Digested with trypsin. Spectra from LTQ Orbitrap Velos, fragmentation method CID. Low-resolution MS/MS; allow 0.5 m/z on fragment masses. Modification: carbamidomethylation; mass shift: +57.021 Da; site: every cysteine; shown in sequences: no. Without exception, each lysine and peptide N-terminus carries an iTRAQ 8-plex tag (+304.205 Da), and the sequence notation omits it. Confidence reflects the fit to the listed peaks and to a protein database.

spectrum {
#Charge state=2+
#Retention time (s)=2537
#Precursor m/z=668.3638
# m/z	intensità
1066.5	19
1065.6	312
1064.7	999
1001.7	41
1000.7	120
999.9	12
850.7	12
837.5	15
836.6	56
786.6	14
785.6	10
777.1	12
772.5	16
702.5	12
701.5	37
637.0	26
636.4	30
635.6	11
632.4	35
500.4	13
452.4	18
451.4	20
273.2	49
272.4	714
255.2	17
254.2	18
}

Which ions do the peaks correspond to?
272.4 [y2], 836.6 [b5], 837.5 [b5 isotope], 1064.7 [b7], 1065.6 [b7 isotope]

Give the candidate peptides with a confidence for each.
M[Oxidation]VGLDIDPR, probability 0.98

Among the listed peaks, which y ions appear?
y2.